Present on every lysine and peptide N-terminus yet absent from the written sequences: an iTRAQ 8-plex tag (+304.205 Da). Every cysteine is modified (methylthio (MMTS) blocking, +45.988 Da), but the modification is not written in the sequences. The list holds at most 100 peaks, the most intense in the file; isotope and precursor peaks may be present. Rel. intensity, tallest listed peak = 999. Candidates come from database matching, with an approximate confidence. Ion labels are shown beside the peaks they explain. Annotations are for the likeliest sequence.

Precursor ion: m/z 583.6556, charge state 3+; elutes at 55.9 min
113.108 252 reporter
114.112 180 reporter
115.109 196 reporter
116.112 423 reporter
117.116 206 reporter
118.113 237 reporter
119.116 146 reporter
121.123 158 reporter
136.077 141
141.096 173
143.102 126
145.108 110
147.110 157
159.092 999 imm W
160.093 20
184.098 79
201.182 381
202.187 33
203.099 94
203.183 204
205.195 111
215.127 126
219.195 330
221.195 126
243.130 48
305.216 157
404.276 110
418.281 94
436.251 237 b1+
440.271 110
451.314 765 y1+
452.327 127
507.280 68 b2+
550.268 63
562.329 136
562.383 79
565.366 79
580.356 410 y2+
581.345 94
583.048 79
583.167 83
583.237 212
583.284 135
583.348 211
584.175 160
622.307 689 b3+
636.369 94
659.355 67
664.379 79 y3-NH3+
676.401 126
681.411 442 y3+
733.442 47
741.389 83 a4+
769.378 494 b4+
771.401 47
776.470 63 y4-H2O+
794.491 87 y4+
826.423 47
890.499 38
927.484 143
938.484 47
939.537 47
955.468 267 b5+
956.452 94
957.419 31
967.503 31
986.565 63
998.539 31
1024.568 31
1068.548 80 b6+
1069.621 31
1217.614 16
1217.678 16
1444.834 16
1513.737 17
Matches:
1. MADFWLTEK	99%
Modified residues: only the fixed ones; Precursor error: +1.2 ppm; Intensity explained: 55%; Bonds covered: 8 of 8; From protein: Large ribosomal subunit protein bL17m (MRPL17, Q9NRX2); Order not fixed by the main ion series: none

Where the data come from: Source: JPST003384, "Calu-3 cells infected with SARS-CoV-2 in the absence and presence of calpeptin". Sample: Homo sapiens. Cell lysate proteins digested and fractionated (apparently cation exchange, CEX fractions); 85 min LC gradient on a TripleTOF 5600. Sample details: strain: Calu-3; material: cells. The protein sample was treated with trypsin for digestion. Data acquired on TripleTOF 5600.